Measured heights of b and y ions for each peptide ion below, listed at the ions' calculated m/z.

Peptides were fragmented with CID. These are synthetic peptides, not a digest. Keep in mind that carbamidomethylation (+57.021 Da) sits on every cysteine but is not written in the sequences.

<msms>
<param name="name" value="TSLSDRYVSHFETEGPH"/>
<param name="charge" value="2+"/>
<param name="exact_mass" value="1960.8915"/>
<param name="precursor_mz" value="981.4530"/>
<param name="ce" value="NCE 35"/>
<Mz>302.1711 310.1510 389.2031 439.1936 461.7351 477.2092 504.2300 505.2511 540.2413 570.2595 573.7805 647.3148 660.3311 669.2839 762.3599 787.3552 816.3522 823.3945 826.8812 830.8712 855.3919 903.9183 922.4629 930.9292 953.4112 1009.4949 1040.4432 1139.5116 1146.5538 1293.6222 1302.5750 1422.6648 1458.6760 1523.7125 1573.7030 1652.7551 1660.7350 1709.7766 1806.8293</Mz>
<rel_int>11 445 10 186 8 11 61 30 712 11 85 132 220 406 228 33 784 244 50 69 64 107 1000 74 469 360 790 118 616 342 123 410 20 36 8 271 15 113 5</rel_int>
<label>"b3" "y3" "b4" "y4" "b8++" "y8++" "b5" "b9++" "y5" "y10++" "b10++" "b11++" "b6" "y6" "b13++" "y13++" "y7" "b7" "b14++" "y14++" "b15++" "b16++" "b8" "y16++" "y8" "b9" "y9" "y10" "b10" "b11" "y11" "b12" "y12" "b13" "y13" "b14" "y14" "b15" "b16"</label>
</msms>

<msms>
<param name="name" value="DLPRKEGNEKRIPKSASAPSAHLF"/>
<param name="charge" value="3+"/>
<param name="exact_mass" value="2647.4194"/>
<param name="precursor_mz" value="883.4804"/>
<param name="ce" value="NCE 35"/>
<Mz>279.1703 287.6528 370.2085 371.6978 415.2138 416.2292 450.7323 455.7407 482.2722 487.2664 494.2484 520.2620 558.2958 574.2984 584.3094 606.8222 610.3671 662.3600 671.3511 718.9020 739.4097 741.4148 742.3882 767.4285 796.4312 805.4623 831.4759 869.9836 874.9919 900.4574 910.4741 910.5105 927.0051 955.5157 987.4894 989.5450 1038.0714 1039.5167 1081.5874 1084.0846 1115.5844 1117.1060 1167.6117 1185.6355 1210.6615 1212.6372 1242.1775 1323.7128 1325.7212 1436.7969 1481.8223 1609.9172 1748.9766</Mz>
<rel_int>28 1 3 1 1 146 2 3 37 29 7 7 2 10 30 16 71 227 334 170 268 82 72 64 123 1000 163 21 37 29 178 178 24 319 94 994 68 728 132 83 35 790 45 322 19 117 2 8 63 6 6 1 1</rel_int>
<label>"y2" "y5++" "b6++" "y7++" "y8++" "y3" "y9++" "b8++" "b4" "y4" "y10++" "b9++" "y11++" "y5" "b10++" "y12++" "b5" "b11++" "y6" "b12++" "b6" "y14++" "y7" "b13++" "b7" "y15++" "b14++" "y16++" "b15++" "y9" "b8" "b16++" "y17++" "y18++" "y10" "b18++" "b19++" "b9" "b20++" "y20++" "y11" "b21++" "b10" "b22++" "y22++" "y12" "b23++" "b11" "y13" "b12" "y14" "y15" "b15"</label>
</msms>

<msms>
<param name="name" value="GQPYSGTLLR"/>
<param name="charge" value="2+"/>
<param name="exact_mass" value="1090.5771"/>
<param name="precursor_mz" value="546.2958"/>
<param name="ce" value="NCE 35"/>
<Mz>175.1190 186.0873 280.1818 283.1401 288.2030 401.2871 405.2294 446.2034 453.7558 502.3347 517.7851 533.2354 559.3562 590.2569 646.3882 691.3046 804.3887 809.4516 906.5043 917.4727</Mz>
<rel_int>4 90 1 3 7 3 1 19 1000 7 6 20 25 3 26 2 6 9 470 8</rel_int>
<label>"y1" "b2" "y5++" "b3" "y2" "y3" "y7++" "b4" "y8++" "y4" "y9++" "b5" "y5" "b6" "y6" "b7" "b8" "y7" "y8" "b9"</label>
</msms>